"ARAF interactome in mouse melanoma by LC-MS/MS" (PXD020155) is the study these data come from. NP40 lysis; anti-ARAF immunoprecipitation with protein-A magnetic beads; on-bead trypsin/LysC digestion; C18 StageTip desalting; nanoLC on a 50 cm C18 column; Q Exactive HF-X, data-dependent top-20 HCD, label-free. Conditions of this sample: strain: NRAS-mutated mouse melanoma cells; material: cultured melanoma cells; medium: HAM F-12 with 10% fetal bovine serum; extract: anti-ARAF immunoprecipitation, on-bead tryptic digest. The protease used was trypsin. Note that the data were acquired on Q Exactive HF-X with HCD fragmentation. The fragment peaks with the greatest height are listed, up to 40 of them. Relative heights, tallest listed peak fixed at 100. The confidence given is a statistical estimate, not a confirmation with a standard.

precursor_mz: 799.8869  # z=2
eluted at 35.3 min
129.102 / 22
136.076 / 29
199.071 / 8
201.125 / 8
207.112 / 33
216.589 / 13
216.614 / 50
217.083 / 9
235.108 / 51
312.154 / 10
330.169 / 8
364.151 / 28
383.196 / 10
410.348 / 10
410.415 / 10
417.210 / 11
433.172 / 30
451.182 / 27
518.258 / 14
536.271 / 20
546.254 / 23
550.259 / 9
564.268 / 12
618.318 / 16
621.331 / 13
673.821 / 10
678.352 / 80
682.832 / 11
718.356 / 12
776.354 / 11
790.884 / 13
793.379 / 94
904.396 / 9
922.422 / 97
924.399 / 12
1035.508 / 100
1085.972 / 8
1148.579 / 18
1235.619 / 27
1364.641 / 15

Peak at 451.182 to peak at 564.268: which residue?
That is a gap of 113.086, so it matches leucine or isoleucine (L/I) (residue mass 113.084).

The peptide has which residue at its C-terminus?
K, lysine.

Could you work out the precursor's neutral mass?
From (m/z − 1.00728) × 2 we get 1597.759 Da.

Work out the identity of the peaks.
621.331 y6 | 678.352 y7 | 793.379 y8 | 922.422 y9 | 1035.508 y10 | 518.258 y10^2 | 1148.579 y11 | 1235.619 y12 | 618.318 y12^2 | 682.832 y13^2 | 718.356 y14^2 | 235.108 b2 | 364.151 b3 | 451.182 b4 | 564.268 b5 | 129.102 y1-18 | 776.354 y8-17 | 433.172 b4-18 | 546.254 b5-18 | 904.396 b8-17 | 207.112 a2 | 536.271 a5 | 790.884 prec-18^2 | 199.071 internal ES-18 | 201.125 internal SI | 217.083 internal ES | 136.076 Y immonium

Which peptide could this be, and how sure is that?
YAESILEN[Deamidated]GSSSGRK (confidence 99%)